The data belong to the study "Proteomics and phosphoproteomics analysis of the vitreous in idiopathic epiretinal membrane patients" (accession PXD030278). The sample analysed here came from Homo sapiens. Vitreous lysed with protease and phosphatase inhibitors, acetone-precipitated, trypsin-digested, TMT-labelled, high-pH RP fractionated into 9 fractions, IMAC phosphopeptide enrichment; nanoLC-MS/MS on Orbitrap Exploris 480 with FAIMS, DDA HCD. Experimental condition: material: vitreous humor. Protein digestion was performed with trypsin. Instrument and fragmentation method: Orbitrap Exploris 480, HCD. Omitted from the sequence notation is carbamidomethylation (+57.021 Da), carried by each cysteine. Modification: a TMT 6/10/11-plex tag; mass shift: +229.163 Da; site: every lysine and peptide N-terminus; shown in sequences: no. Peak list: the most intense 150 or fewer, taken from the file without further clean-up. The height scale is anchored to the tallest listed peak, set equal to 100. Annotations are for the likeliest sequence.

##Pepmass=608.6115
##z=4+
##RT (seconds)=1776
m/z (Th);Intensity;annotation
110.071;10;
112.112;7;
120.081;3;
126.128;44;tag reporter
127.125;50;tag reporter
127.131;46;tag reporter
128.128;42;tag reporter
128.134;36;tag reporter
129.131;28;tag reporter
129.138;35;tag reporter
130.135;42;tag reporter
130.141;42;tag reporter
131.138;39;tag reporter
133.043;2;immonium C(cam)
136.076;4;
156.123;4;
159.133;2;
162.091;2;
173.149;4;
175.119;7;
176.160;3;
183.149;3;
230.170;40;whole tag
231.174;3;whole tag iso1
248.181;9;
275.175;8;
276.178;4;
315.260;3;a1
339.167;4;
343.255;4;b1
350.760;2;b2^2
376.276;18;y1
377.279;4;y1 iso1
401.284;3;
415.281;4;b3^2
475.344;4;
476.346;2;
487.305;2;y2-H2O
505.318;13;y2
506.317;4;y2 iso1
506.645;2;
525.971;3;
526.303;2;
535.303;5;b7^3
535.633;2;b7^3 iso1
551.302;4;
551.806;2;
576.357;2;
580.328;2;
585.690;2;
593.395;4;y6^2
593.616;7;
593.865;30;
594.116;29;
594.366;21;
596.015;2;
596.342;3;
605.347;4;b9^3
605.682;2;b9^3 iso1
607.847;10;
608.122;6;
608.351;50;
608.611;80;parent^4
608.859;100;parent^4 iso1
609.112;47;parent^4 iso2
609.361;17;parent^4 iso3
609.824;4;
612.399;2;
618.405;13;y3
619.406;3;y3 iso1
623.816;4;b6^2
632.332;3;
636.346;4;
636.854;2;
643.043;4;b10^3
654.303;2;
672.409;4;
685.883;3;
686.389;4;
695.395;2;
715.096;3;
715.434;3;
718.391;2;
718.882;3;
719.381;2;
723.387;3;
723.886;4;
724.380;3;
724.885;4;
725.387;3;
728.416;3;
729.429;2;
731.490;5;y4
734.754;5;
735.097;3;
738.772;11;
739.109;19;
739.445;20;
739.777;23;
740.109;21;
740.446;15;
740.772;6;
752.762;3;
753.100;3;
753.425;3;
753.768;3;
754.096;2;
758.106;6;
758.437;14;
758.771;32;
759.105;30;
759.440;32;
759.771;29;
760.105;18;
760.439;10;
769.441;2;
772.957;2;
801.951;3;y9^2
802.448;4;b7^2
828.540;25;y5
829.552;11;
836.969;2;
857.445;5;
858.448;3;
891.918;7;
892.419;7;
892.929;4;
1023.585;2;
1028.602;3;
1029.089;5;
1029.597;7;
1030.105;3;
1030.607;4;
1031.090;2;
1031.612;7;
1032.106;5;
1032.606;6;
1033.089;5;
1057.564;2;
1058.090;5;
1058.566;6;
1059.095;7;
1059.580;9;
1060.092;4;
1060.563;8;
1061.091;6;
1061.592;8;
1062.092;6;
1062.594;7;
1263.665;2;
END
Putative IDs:
- LKECCD[-18.0106]KPLLEK (85%)
- LKE[-18.0106]CCDKPLLEK (5%)
Positional isomers that this scan does not fully resolve.
Modifications: dehydration on D6 | Chemical formula: C97[13C]16H191N21[15N]4O28S2 | Error: +0.8 ppm | Intensity explained: 51% | Bonds covered: 9 of 11 | From protein: Albumin (ALB, P02769) | Protein positions: 298-309 | Neutral mass: 2430.417 Da